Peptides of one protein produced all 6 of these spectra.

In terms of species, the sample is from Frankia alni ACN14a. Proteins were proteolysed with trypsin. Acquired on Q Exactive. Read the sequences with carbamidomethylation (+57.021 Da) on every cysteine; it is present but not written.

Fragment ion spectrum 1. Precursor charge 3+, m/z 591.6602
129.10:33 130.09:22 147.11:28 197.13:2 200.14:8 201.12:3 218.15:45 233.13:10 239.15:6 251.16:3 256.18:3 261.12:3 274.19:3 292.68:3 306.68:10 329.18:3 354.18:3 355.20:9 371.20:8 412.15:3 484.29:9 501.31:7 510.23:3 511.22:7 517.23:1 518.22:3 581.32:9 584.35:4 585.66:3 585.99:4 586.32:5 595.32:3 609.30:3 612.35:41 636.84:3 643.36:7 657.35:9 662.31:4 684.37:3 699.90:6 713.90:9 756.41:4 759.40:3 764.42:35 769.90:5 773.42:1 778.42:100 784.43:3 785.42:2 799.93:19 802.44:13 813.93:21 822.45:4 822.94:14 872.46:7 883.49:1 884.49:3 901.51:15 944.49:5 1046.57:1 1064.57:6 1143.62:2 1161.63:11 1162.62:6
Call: VRDLQPYVGRELEAK
Confidence: very strong, 99%
Peaks accounted for: 129.10 = y1-18 | 130.09 = y1-17 | 147.11 = y1 | 200.14 = y2-18 | 201.12 = y2-17 | 218.15 = y2 | 233.13 = int(PY-28) | 239.15 = b2-17 | 256.18 = b2 | 261.12 = int(PY) | 306.68 = b5^2 | 329.18 = y3-18 | 354.18 = b3-17 | 355.20 = b6^2 | 371.20 = b3 | 484.29 = b4 | 581.32 = y10^2 | 584.35 = a5 | 585.66 = precursor-18^3 | 585.99 = precursor-17^3 | 586.32 = precursor-17^3 iso1 | 595.32 = b5-17 | 612.35 = b5 | 636.84 = y11-17^2 | 657.35 = b11^2 | 713.90 = b12^2 | 759.40 = y13^2 | 769.90 = b13-17^2 | 778.42 = b13^2 | 784.43 = y7-18 | 785.42 = y7-17 | 802.44 = y7 | 813.93 = b14^2 | 872.46 = b7 | 883.49 = y8-18 | 901.51 = y8 | 1046.57 = y9-18 | 1064.57 = y9 | 1143.62 = y10-18 | 1161.63 = y10

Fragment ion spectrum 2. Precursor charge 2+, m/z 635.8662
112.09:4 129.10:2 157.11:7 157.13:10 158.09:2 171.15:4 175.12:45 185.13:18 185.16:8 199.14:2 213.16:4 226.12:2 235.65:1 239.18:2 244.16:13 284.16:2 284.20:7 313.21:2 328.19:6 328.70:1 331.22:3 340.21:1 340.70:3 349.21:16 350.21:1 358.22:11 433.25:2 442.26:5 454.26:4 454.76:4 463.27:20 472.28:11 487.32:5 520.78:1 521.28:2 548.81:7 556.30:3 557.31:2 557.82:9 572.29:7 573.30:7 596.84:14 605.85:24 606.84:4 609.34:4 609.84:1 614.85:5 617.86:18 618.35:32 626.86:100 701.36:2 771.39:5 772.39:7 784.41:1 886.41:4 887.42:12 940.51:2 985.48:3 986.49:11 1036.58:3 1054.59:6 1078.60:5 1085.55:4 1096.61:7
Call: VIDIDLDRRR
Confidence: very strong, 99%
Peaks accounted for: 112.09 = immonium R-17 | 157.11 = y1-18 | 158.09 = y1-17 | 175.12 = y1 | 185.16 = a2 | 213.16 = b2 | 313.21 = y2-18 | 328.19 = b3 | 331.22 = y2 | 349.21 = y5-18^2 | 358.22 = y5^2 | 463.27 = y7-18^2 | 472.28 = y7^2 | 487.32 = y3 | 520.78 = y8-18^2 | 521.28 = y8-17^2 | 548.81 = b9^2 | 556.30 = b5 | 626.86 = precursor-18^2 | 784.41 = b7 | 940.51 = b8 | 1078.60 = b9-18 | 1096.61 = b9
Likely co-fragmented peptide: ALVVDAQPYHR (2+), giving 185.13 = b2 | 284.20 = b3 | 572.29 = y4 | 771.39 = y6 | 886.41 = y7 | 985.48 = y8

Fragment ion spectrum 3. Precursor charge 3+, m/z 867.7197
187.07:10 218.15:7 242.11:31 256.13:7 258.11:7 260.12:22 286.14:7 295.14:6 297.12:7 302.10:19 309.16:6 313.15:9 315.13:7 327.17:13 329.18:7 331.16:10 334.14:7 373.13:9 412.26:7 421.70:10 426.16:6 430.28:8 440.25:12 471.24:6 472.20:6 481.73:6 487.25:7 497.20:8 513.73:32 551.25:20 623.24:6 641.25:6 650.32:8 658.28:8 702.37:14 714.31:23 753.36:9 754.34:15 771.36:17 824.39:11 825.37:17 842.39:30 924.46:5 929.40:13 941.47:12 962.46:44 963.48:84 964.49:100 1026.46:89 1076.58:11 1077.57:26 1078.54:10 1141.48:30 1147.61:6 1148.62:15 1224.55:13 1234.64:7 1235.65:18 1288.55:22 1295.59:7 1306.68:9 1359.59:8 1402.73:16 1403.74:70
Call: QANEASGLAVDGEAFDPSQYGM[+15.9949]EAK
Confidence: very strong, 99%
Peaks accounted for: 218.15 = y2 | 258.11 = int(GEA) | 286.14 = int(AVD) | 295.14 = int(PSQ-18) | 297.12 = b3-17 | 302.10 = int(DGE) | 313.15 = int(PSQ) | 315.13 = int(ANE) | 329.18 = y3-18 | 334.14 = int(AFD) | 481.73 = y9-64^2 | 487.25 = y5-64 | 497.20 = b5-17 | 513.73 = y9^2 | 551.25 = y5 | 641.25 = b7-17 | 650.32 = y6-64 | 658.28 = b7 | 714.31 = y6 | 753.36 = b8-18 | 754.34 = b8-17 | 771.36 = b8 | 824.39 = b9-18 | 825.37 = b9-17 | 842.39 = b9 | 929.40 = y8 | 941.47 = b10 | 962.46 = y9-64 | 1026.46 = y9 | 1141.48 = y10 | 1224.55 = b13-18 | 1288.55 = y11 | 1295.59 = b14-18 | 1359.59 = y12
Likely co-fragmented peptide: STAAPASALPSYADALAR (2+), giving 260.12 = b3 | 331.16 = b4 | 430.28 = y4 | 1076.58 = y10 | 1147.61 = y11 | 1234.64 = y12 | 1402.73 = y14

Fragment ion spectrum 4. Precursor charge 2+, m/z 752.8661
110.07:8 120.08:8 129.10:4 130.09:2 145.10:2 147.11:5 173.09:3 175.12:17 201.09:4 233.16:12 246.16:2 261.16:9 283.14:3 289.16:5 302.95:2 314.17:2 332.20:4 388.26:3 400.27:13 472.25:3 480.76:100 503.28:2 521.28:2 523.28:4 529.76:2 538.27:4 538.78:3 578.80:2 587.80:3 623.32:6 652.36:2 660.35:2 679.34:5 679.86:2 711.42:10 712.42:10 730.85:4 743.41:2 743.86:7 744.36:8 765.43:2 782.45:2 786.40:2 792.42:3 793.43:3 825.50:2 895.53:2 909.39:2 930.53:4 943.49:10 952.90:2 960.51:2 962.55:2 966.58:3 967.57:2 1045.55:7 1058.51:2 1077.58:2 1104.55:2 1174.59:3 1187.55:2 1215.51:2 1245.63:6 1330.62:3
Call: ATQEDPWRQFAR
Confidence: very strong, 99%
Peaks accounted for: 120.08 = immonium F | 145.10 = a2 | 173.09 = b2 | 175.12 = y1 | 246.16 = y2 | 283.14 = b3-18 | 472.25 = y7-17^2 | 480.76 = y7^2 | 521.28 = y4 | 529.76 = y8-17^2 | 538.27 = y8^2 | 660.35 = y5-17 | 743.86 = precursor-18^2 | 744.36 = precursor-17^2 | 786.40 = int(PWRQFA) | 943.49 = y7-17 | 960.51 = y7 | 1058.51 = y8-17 | 1187.55 = y9-17 | 1330.62 = b11

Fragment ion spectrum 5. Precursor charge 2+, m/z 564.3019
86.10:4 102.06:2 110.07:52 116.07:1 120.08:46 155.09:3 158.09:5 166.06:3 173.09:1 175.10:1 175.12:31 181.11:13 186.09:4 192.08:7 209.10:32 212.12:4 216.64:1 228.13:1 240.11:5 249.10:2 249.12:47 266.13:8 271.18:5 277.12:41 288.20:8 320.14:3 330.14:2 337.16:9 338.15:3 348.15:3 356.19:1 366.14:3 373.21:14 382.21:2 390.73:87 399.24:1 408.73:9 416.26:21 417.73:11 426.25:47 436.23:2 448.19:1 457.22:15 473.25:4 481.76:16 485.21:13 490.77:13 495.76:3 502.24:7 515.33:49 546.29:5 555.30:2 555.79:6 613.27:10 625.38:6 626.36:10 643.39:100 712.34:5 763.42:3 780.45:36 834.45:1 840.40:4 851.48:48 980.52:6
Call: FEAHQVQIR
Confidence: very strong, 99%
Peaks accounted for: 86.10 = immonium L/I | 102.06 = immonium E | 110.07 = immonium H | 120.08 = immonium F | 158.09 = y1-17 | 175.12 = y1 | 181.11 = int(AH-28) | 209.10 = int(AH) | 228.13 = int(QV) | 249.12 = a2 | 266.13 = int(HQ) | 271.18 = y2-17 | 277.12 = b2 | 288.20 = y2 | 320.14 = int(EAH-18) | 330.14 = b3-18 | 337.16 = int(AHQ) | 338.15 = int(EAH) | 348.15 = b3 | 356.19 = int(QVQ) | 382.21 = y6-17^2 | 390.73 = y6^2 | 399.24 = y3-17 | 416.26 = y3 | 417.73 = y7-17^2 | 426.25 = y7^2 | 436.23 = int(AHQV) | 457.22 = a4 | 481.76 = y8-18^2 | 485.21 = b4 | 490.77 = y8^2 | 515.33 = y4 | 555.30 = precursor-18^2 | 555.79 = precursor-17^2 | 613.27 = b5 | 626.36 = y5-17 | 643.39 = y5 | 712.34 = b6 | 763.42 = y6-17 | 780.45 = y6 | 840.40 = b7 | 851.48 = y7 | 980.52 = y8

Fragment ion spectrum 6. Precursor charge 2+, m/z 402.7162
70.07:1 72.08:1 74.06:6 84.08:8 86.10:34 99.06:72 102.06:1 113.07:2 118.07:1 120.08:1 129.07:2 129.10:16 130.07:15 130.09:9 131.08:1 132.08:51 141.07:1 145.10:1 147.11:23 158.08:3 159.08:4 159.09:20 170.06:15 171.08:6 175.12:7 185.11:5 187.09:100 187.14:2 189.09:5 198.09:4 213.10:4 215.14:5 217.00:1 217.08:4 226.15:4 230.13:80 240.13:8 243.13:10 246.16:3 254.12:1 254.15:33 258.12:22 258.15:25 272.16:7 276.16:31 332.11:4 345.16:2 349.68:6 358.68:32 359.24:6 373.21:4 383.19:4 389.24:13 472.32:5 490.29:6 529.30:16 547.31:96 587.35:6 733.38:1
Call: AWGTIEK
Confidence: very strong, 99%
Peaks accounted for: 74.06 = immonium T | 84.08 = immonium K-17 | 86.10 = immonium L/I | 102.06 = immonium E | 129.10 = y1-18 | 130.09 = y1-17 | 131.08 = int(GT-28) | 141.07 = int(GT-18) | 147.11 = y1 | 159.08 = int(GT) | 159.09 = immonium W | 187.14 = int(TI-28) | 215.14 = int(TI) | 230.13 = a2 | 243.13 = int(IE) | 254.15 = int(GTI-18) | 258.12 = b2 | 258.15 = y2-18 | 272.16 = int(GTI) | 276.16 = y2 | 345.16 = int(WGT) | 358.68 = y6-17^2 | 389.24 = y3 | 490.29 = y4 | 529.30 = y5-18 | 547.31 = y5 | 733.38 = y6

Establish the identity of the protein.
Small ribosomal subunit protein bS1 (rpsA, Q0RPU6).

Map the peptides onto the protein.
AWGTIEK (150-156), VRDLQPYVGRELEAK (196-210), ATQEDPWRQFAR (316-327), VIDIDLDRRR (386-395), QANEASGLAVDGEAFDPSQYGMEAK (402-426), FEAHQVQIR (468-476).

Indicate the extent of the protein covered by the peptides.
The peptides cover 78 of the 518 residues, i.e. 15%.